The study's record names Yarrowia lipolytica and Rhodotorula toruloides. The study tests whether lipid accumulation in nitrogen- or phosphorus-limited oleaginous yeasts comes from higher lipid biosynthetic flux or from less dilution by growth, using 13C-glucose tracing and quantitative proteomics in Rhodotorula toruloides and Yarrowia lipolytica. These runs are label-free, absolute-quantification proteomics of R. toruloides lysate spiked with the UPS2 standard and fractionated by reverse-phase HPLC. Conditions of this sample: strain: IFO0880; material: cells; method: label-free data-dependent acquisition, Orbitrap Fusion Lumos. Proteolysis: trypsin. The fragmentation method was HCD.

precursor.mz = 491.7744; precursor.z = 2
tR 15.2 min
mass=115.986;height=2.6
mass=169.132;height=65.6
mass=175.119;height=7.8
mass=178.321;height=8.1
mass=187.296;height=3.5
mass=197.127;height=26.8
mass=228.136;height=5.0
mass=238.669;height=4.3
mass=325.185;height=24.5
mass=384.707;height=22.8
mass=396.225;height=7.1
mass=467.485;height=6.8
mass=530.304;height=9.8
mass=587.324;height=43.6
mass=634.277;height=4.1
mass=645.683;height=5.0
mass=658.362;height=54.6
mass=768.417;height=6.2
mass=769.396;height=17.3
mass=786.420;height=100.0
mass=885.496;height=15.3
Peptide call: VPGAAAGGAVGR - fairly high; PVQAGGGLQR - very low
Different peptides fit this precursor.
Modified residues: none; Elemental formula: C41H71N15O13; Theoretical neutral mass: 981.5356 Da; Precursor mass error: -1.4 ppm; Intensity explained: 79%; Bond coverage: 4 of 11; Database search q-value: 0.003; Measured neutral mass: 981.534 Da
Fragment ions under the best match: a2+ (169.132), y1+ (175.119), b2+ (197.127), b4+ (325.185), b5+ (396.225), y7+ (587.324), y8+ (658.362), y10-NH3+ (769.396), y10+ (786.420)